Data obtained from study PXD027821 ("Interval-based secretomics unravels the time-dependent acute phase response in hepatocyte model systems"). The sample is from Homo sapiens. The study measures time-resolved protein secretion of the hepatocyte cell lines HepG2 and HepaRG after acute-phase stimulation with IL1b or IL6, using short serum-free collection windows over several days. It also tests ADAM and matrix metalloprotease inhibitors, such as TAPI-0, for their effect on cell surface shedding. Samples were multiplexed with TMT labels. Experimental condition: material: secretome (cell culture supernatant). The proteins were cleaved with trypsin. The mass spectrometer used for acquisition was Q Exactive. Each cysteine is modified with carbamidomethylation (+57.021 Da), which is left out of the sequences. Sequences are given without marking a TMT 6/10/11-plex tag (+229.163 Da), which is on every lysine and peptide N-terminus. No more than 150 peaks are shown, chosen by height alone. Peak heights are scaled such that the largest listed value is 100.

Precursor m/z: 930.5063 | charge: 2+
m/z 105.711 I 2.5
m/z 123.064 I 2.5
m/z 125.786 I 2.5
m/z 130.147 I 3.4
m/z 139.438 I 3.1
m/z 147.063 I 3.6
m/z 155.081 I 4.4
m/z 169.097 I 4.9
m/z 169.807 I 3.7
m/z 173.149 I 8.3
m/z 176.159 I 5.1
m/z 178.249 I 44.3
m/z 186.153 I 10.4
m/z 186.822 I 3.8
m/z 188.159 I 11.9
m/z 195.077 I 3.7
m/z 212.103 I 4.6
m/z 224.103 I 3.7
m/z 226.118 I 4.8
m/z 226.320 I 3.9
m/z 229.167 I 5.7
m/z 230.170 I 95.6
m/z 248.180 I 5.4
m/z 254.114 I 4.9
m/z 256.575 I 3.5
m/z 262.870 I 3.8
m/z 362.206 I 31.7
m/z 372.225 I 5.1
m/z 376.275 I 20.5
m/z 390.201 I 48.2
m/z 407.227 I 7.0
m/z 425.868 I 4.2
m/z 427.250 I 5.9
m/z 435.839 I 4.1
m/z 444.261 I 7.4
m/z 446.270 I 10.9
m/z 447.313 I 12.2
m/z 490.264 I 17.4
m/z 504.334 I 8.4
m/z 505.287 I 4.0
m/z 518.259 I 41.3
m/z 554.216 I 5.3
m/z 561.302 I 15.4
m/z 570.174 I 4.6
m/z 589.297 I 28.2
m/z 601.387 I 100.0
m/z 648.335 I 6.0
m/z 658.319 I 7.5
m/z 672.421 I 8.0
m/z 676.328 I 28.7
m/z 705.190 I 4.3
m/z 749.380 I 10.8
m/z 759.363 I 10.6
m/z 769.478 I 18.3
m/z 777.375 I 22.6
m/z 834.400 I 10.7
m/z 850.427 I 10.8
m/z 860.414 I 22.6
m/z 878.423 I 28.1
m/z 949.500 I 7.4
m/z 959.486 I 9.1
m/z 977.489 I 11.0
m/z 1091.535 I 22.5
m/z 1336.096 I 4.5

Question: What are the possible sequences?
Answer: CQASTTVNPAPGAK
Confidence: very high, 99%
Not ruled out: -

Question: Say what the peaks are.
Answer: [(376.275, "y_1"), (447.313, "y_2"), (504.334, "y_3"), (601.387, "y_4"), (672.421, "y_5"), (769.478, "y_6"), (390.201, "b_1"), (518.259, "b_2"), (589.297, "b_3"), (676.328, "b_4"), (777.375, "b_5"), (878.423, "b_6"), (977.489, "b_7"), (1091.535, "b_8"), (658.319, "b_4-H2O"), (759.363, "b_5-H2O"), (860.414, "b_6-H2O"), (959.486, "b_7-H2O"), (362.206, "a_1"), (490.264, "a_2"), (561.302, "a_3"), (648.335, "a_4"), (749.380, "a_5"), (850.427, "a_6"), (949.500, "a_7"), (155.081, "internal PG"), (169.097, "internal PA"), (212.103, "internal NP"), (226.118, "internal APG"), (230.170, "tag ion"), (130.147, "reporter")]

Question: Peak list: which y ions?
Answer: y1, y2, y3, y4, y5 and y6.

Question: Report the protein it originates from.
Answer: Eukaryotic translation initiation factor 2D (EIF2D, P41214), residues 528 to 541.